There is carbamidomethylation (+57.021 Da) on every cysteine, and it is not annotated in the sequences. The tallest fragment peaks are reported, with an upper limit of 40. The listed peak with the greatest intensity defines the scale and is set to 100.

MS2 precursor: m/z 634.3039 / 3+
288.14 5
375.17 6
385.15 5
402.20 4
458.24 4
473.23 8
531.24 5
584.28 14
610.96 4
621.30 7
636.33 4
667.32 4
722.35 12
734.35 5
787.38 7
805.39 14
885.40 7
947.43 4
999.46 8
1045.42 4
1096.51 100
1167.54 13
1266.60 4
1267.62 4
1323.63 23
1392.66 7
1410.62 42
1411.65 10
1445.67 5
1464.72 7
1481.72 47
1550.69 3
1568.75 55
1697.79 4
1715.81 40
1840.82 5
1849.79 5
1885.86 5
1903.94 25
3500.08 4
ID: ANFSASGVAPNYTYSHSK
Probability: 99%
Chemical formula: C84H121N23O28 | Calculated mass: 1899.8751 Da | Precursor mass error: +7.7 ppm | Bond coverage: 12 of 17 | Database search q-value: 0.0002 | Observed mass: 1899.890 Da | Cleavage: one end was not made by the enzyme
Matched peaks:
- 458.24: y4
- 621.30: y5
- 722.35: y6
- 885.40: y7
- 999.46: y8
- 1096.51: y9
- 1167.54: y10
- 584.28: y10²⁺
- 1266.60: y11
- 1323.63: y12
- 1481.72: y14
- 1568.75: y15
- 1715.81: y16
- 734.35: b8
- 805.39: b9
- 1392.66: y13-H2O
- 1550.69: y15-H2O
- 1697.79: y16-H2O
- 787.38: b9-H2O
- 375.17: internal PNY

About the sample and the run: The sample derives from Phytophthora nicotianae. Experimental condition: material: zoospore flagella membrane fraction; time: zoospore stage; medium: V8 liquid medium, then 2% water agar for 7 days, zoospores released in water; extract: membrane-enriched (Mem-PER), SDS-PAGE gel band in-gel tryptic digest. Protein cleavage by trypsin. The instrument was timsTOF Pro.